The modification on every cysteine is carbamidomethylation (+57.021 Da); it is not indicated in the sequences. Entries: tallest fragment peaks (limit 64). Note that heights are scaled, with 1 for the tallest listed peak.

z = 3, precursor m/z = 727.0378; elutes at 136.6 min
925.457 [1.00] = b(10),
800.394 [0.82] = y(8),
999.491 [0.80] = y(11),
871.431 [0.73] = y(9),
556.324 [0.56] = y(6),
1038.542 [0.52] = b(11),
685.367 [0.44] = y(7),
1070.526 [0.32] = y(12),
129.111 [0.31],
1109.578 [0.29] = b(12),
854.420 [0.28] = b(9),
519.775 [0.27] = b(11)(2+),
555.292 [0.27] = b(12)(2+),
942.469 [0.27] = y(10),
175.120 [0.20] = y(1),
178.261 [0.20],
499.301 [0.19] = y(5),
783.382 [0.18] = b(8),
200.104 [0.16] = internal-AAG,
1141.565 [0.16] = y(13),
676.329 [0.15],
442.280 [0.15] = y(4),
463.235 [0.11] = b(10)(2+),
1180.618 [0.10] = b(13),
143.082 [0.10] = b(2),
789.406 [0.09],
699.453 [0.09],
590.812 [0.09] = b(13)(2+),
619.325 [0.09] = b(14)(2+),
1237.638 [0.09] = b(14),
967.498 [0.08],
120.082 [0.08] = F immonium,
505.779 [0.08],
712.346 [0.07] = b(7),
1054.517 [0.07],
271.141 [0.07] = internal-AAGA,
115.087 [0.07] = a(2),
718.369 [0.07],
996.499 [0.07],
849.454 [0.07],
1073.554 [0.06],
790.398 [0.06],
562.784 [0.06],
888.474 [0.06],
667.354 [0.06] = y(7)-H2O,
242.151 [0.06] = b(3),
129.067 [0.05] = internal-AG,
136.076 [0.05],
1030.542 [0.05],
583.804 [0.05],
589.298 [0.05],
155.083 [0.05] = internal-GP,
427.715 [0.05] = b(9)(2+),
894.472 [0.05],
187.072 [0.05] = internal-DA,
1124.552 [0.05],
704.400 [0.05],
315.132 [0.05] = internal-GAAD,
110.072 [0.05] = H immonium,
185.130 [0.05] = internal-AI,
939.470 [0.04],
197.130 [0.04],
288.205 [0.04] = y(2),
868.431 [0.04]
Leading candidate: AAVDAFHAAAIAAGAADEGGPGLR - 99%
PTMs: none
Elemental formula: C94H147N29O31
Calculated monoisotopic mass: 2178.0818 Da
Precursor error: +4.5 ppm
Matched intensity: 82%
Protein: Lactoylglutathione lyase protein (RHE_CH00791, Q2KC34)
Precursor neutral mass: 2178.092 Da

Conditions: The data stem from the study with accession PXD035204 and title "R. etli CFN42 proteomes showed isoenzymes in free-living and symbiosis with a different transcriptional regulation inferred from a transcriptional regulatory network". The analysed material came from Rhizobium etli CFN 42. Sample conditions: strain: CFN42; material: bacteroids from root nodules; setting: symbiosis with Phaseolus vulgaris; time: 18 days post-inoculation. Enzyme used for proteolysis: trypsin. Acquisition details: instrument LTQ, fragmentation HCD.